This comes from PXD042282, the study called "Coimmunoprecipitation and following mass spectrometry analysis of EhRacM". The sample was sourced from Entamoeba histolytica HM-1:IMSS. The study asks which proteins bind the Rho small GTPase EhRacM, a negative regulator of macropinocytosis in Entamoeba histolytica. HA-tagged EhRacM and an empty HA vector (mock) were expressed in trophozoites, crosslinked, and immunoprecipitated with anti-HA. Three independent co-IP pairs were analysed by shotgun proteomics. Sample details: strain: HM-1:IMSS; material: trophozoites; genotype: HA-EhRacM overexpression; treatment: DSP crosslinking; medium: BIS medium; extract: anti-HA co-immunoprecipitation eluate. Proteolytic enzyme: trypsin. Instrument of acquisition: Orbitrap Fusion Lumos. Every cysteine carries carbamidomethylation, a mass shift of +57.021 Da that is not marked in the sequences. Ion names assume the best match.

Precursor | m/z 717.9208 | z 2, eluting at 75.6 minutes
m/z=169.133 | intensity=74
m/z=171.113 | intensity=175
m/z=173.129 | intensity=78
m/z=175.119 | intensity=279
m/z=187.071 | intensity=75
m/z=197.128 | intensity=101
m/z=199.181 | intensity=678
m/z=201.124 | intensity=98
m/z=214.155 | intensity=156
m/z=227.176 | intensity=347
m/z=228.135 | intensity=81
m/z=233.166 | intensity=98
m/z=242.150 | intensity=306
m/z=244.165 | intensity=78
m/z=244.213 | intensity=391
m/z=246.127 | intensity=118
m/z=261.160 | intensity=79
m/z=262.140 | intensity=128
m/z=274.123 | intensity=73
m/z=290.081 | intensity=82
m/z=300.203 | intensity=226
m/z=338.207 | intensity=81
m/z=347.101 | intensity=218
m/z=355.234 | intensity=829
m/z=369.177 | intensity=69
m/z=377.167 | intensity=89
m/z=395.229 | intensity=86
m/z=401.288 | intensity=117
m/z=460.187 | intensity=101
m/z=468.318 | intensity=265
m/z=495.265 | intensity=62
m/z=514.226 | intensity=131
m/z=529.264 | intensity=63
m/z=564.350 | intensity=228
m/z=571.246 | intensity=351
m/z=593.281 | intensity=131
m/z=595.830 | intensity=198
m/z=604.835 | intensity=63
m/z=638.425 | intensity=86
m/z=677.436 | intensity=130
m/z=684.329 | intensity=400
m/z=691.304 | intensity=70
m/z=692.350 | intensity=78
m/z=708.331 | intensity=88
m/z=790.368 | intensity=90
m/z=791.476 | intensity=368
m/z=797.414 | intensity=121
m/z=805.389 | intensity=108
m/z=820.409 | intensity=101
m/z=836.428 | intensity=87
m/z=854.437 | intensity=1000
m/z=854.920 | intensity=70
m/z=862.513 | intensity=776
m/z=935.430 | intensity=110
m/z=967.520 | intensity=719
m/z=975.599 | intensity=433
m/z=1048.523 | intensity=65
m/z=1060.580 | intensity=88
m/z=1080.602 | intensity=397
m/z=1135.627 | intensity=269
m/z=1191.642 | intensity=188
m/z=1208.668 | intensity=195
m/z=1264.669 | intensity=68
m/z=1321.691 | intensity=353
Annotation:
ion	m/z
a2	199.181
internal IQ-CO	214.155
b2	227.176
internal IQ	242.150
y2	262.140
b3-NH3	338.207
b3	355.234
y3	377.167
b4	468.318
y4	514.226
y5	571.246
y11-H2O++	595.830
y11++	604.835
b6	638.425
y6	684.329
y7	797.414
y8-H2O	836.428
y8	854.437
y9	967.520
y10	1080.602
y11-NH3	1191.642
y11	1208.668
Top candidate: LIQLLGILGHDDK
Posterior probability: 99%
Other contenders: n/a
PTMs: none
Elemental formula: C65H111N17O19
Cleavages seen: 10 of 12
Protein: AP-1 complex subunit gamma (EHI_196890, C4LVA7)
Position in protein: 246-258
Measured neutral mass: 1433.827 Da
Residues whose order the peaks leave open: D12-K13
Likely co-fragmented peptide: IGECLANLYLIR [z=2] - b2 171.113, y1 175.119, y3 401.288, b4 460.187, y4 564.350, y5 677.436, y6 791.476, y7 862.513, y8 975.599, y9 1135.627, y10 1264.669, y11 1321.691